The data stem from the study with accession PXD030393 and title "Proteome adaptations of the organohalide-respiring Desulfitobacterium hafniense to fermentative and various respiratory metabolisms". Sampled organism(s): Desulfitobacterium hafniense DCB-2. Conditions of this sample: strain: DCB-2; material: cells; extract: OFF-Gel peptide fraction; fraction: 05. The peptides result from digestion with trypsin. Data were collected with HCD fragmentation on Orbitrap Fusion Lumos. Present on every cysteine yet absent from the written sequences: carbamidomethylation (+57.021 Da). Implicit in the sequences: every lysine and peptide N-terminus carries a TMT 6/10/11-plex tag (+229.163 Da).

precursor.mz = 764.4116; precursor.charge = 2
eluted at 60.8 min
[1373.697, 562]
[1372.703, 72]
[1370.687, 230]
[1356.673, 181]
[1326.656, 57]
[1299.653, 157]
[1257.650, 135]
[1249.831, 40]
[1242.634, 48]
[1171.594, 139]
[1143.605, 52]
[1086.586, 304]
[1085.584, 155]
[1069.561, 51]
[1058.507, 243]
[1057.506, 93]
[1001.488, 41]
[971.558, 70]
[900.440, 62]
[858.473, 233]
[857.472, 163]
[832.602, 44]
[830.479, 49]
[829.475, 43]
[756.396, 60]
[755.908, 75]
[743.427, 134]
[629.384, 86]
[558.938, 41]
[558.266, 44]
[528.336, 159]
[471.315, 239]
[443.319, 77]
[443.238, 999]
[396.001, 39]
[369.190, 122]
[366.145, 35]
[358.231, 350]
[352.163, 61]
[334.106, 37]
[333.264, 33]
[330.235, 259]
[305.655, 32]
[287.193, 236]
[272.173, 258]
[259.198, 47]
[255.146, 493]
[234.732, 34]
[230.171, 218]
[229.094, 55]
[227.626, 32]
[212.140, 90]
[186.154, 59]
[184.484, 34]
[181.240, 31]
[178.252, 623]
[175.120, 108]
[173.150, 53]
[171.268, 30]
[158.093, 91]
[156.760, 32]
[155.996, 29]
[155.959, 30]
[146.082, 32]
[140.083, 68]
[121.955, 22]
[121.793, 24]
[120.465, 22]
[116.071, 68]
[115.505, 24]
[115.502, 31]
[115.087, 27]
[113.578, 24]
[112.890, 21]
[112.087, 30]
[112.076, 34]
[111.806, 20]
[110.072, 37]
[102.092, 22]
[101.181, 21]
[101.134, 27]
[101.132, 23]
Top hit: GAIGTNNIDGNPR
Reliability: secure
Mods: only the fixed ones; Chemical formula: C60[13C]4H107N20[15N]O22; Monoisotopic mass: 1526.8004 Da; Matched intensity: 48%; Bonds covered: 11 of 12; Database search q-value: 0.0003; Protein: Nitrate reductase (napA, B8G227); Protein's organism: Desulfitobacterium hafniense
Fragment matches:
m/z 175.120: y1
m/z 272.173: y2
m/z 443.238: y4
m/z 558.266: y5
m/z 1057.506: y10
m/z 287.193: b1
m/z 358.231: b2
m/z 471.315: b3
m/z 528.336: b4
m/z 629.384: b5
m/z 743.427: b6
m/z 857.472: b7
m/z 1085.584: b9
m/z 158.093: y1-NH3
m/z 255.146: y2-NH3
m/z 369.190: y3-NH3
m/z 259.198: a1
m/z 330.235: a2
m/z 443.319: a3
m/z 829.475: a7
m/z 229.094: NN internal
m/z 112.087: imm. R-NH3
m/z 230.171: intact tag